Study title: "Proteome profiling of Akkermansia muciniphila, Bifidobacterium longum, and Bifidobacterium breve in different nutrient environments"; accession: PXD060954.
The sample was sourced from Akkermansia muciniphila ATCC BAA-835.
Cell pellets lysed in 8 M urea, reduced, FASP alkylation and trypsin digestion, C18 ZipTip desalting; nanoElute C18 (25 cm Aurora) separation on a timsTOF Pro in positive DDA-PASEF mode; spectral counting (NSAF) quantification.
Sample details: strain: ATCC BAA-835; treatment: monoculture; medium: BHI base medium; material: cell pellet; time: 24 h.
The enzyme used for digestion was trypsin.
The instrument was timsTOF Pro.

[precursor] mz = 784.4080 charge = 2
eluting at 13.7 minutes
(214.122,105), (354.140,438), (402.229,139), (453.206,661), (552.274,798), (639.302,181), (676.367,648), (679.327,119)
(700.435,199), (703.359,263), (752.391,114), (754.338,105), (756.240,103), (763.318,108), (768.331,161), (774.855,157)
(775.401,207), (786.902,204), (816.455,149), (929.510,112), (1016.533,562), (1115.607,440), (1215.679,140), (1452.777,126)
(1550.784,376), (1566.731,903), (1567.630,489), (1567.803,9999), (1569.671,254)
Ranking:
* DTHVVSN[+0.9840]NPTLLTR	98%
Theoretical neutral mass: 1566.8002 Da
Species: Akkermansia muciniphila
Fragment matches: 1567.803 (parent+); 552.274 (b5+); 453.206 (b4+); 676.367 (y12++); 1016.533 (y9+); 1115.607 (y10+); 354.140 (b3+); 775.401 (parent-H2O++); 700.435 (y6+); 639.302 (b6+); 1452.777 (y13+); 929.510 (y8+); 754.338 (b7+)